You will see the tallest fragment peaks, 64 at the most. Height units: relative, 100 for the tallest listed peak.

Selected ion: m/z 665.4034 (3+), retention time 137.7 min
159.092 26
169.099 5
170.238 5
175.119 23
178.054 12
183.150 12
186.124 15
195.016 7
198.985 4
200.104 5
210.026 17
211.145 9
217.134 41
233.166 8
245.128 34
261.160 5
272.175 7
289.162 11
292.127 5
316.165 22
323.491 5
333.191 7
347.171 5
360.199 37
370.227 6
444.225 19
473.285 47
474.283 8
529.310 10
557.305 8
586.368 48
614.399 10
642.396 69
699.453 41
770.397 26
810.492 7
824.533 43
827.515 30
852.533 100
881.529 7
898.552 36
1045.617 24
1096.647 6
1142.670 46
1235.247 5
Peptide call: SRVVSLPLPFAQLLLANR, confident
Modified residues: none
Formula: C92H156N26O23
Calculated monoisotopic mass: 1993.1837 Da
Precursor error: +2.4 ppm
Backbone bonds with an ion: 13 of 17
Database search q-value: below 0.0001
Organism: Leishmania tarentolae
Precursor neutral mass: 1993.188 Da
Residues whose order the peaks leave open: S1-S5
Assigned peaks:
m/z 852.533: b8
m/z 642.396: b6
m/z 586.368: y5
m/z 473.285: y4
m/z 1142.670: y10
m/z 824.533: a8
m/z 217.134: PF-CO internal
m/z 699.453: y6
m/z 360.199: y3
m/z 898.552: y8
m/z 245.128: PF internal
m/z 827.515: y7
m/z 1045.617: y9
m/z 175.119: y1
m/z 316.165: PFA internal
m/z 444.225: PFAQ internal
m/z 183.150: LP-CO internal
m/z 289.162: y2
m/z 529.310: b5
m/z 614.399: a6
m/z 211.145: LP internal
m/z 557.305: PFAQL internal
m/z 881.529: y8-NH3
m/z 810.492: y7-NH3
m/z 370.227: b7²⁺
m/z 1096.647: b10
m/z 347.171: FAQ internal
m/z 200.104: AQ internal

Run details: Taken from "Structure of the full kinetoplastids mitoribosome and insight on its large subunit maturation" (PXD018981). The study covers Leishmania tarentolae and Trypanosoma cruzi cruzi. Proteins were proteolysed with trypsin. Run on Q Exactive, fragmented with HCD.